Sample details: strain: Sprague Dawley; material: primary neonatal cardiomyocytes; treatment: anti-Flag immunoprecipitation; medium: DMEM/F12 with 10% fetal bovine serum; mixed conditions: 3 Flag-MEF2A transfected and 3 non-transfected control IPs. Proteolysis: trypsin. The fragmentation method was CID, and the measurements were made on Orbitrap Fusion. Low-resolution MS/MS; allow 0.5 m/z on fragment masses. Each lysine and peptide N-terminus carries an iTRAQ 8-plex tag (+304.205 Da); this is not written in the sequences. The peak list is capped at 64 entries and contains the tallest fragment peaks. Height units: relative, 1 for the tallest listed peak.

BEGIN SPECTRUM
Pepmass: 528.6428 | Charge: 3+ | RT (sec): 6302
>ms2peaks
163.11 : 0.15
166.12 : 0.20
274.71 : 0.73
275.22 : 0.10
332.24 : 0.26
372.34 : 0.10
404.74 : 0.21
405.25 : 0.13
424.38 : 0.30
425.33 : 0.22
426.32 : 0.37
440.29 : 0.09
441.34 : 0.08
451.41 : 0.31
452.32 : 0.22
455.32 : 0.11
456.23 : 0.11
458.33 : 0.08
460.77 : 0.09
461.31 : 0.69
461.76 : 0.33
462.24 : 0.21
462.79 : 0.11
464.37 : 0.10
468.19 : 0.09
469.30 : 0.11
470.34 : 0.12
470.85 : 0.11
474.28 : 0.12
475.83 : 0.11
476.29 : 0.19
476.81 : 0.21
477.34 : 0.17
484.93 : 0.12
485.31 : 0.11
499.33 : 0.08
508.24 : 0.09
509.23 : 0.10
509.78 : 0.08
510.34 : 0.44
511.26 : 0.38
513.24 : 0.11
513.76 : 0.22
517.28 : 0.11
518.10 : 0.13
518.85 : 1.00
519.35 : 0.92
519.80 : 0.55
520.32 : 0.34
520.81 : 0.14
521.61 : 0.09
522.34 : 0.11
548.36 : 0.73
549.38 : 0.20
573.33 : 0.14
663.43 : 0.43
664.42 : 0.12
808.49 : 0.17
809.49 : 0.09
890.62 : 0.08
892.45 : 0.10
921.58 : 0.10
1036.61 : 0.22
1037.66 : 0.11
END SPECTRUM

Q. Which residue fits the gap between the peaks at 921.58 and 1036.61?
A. The observed gap, 115.03, agrees with the residue mass of aspartate (D), 115.03.

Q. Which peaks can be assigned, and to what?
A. y1 +K 451.41 | y2 +P 548.36 | y2++ 274.71 | y3 +D 663.43 | y3++ 332.24 | b4 808.49 | b4++ 404.74 | b5 +L 921.58 | b5++ 461.31 | b6 +D 1036.61 | b6++ 518.85 | y2 M+1 549.38 | y3 M+1 664.42 | b4 M+1 809.49 | b6 M+1 1037.66

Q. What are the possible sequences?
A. EFNLLDPK
Match probability: 95%

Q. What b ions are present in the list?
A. b4, b5 and b6.

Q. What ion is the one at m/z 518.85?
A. The peak at m/z 518.85 is the ion b6++, which here means the first 6 residues (EFNLLD), charge 2+.